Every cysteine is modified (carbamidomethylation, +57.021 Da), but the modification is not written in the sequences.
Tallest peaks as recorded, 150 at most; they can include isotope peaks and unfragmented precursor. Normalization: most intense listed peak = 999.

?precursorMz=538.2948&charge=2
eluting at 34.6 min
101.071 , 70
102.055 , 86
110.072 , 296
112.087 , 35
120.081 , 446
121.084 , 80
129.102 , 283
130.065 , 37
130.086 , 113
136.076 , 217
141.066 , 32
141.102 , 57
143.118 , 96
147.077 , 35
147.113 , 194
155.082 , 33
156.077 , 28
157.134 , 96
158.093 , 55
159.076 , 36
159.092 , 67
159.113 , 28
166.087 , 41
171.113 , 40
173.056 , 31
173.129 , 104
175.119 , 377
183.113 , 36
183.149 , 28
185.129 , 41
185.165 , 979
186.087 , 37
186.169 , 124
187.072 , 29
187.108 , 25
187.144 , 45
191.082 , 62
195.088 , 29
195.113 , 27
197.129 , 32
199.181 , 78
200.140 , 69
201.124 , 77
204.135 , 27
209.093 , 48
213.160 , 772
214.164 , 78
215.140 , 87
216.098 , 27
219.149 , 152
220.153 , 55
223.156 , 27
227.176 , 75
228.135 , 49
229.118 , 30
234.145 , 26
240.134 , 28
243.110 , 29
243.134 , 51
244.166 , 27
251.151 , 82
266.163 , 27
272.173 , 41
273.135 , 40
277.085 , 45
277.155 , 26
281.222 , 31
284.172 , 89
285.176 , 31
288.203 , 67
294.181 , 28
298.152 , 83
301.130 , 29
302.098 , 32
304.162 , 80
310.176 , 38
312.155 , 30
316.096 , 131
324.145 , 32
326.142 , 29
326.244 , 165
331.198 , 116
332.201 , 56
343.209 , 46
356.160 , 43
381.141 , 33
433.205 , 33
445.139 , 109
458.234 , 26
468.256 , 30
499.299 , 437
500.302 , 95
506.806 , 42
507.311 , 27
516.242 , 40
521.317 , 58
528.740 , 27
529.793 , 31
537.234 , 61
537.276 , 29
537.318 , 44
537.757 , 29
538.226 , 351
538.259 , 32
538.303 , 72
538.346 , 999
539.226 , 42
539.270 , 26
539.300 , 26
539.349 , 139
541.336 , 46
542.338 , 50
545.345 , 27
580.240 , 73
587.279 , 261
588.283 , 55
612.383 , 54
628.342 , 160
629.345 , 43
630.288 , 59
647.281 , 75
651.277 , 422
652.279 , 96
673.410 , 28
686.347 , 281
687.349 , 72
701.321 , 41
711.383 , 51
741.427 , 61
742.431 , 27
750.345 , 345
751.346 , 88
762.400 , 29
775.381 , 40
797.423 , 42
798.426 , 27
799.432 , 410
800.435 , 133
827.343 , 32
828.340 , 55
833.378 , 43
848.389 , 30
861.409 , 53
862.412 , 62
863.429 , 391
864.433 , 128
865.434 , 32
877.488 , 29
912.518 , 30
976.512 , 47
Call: VLLVAM(ox)EER (99%)
Mods: oxidation on M6
Elemental formula: C46H82N12O15S
Monoisotopic mass: 1074.5743 Da
Mass error: +0.7 ppm
Explained intensity: 39%
Cleavages seen: 8 of 8
Source protein: Aldehyde dehydrogenase family 3 member B1 (Aldh3b1, Q80VQ0)
Taxon: Mus musculus
Precursor neutral mass: 1074.575 Da
Ion assignments:
mz,ion
185.165,a2
213.160,b2
651.277,y5
799.432,y7-CH4SO
863.429,y7
175.119,y1
750.345,y6
686.347,y6-CH4SO
587.279,y5-CH4SO
326.244,b3
800.435,y7-CH4SO iso1
864.433,y7 iso1
186.169,a2 iso1
652.279,y5 iso1
751.346,y6 iso1
102.055,imm E
304.162,y2
214.164,b2 iso1
580.240,y4
687.349,y6-CH4SO iso1
158.093,y1-NH3
588.283,y5-CH4SO iso1
976.512,y8
516.242,y4-CH4SO
112.087,imm R-NH3
433.205,y3
865.434,y7 iso2
912.518,y8-CH4SO
326.142,y5²⁺

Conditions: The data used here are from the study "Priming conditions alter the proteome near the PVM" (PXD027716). Organism of origin: Mus musculus. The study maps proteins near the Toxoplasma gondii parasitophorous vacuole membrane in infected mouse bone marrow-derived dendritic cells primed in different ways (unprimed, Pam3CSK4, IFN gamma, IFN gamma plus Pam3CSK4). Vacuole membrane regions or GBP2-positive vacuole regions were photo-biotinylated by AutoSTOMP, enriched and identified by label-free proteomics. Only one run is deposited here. The sample: strain: T. gondii ME49 expressing GFP and luciferase; material: bone marrow-derived dendritic cells; treatment: Toxoplasma gondii infection; time: 2 h post-infection. Enzyme used for proteolysis: trypsin. The fragmentation method was HCD, and the measurements were made on Q Exactive HF.